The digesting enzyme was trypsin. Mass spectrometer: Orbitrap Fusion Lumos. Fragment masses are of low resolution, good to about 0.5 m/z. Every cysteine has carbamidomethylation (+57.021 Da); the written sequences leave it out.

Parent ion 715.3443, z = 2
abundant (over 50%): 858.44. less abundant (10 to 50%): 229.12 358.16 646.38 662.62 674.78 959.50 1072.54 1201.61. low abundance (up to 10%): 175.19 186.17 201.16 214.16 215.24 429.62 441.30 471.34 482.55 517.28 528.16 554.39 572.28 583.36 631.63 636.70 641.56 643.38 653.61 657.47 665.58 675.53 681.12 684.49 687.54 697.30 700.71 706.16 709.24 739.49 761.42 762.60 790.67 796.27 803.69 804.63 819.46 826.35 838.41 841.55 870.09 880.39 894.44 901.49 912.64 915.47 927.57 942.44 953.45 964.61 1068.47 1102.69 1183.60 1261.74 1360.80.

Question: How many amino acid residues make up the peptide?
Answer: Residues: 12.

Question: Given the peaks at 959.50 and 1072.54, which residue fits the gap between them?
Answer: With a residue mass of 113.08, leucine or isoleucine (L/I) matches the gap of 113.04.

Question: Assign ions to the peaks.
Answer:
mz,ion
175.19,y1+ +R
517.28,y4+ +VNE
646.38,y5+ +E
761.42,y6+ +D
858.44,y7+ +P
959.50,y8+ +T
1072.54,y9+ +L
1201.61,y10+ +E
229.12,b2+ +VE
358.16,b3+ +E
471.34,b4+ +L
572.28,b5+ +T
942.44,y8-NH3+
1183.60,y10-H2O+
554.39,b5-H2O+
201.16,a2+
706.16,precursor-H2O++
762.60,y6+ iso1

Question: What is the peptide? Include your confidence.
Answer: VEELTPDEVNER, probability 99%

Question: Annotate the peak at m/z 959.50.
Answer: The signal at m/z 959.50 is annotated y8+: the last 8 residues (TPDEVNER), charge 1+.

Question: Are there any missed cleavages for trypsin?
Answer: No.

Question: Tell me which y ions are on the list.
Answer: y1, y4, y5, y6, y7, y8, y9 and y10.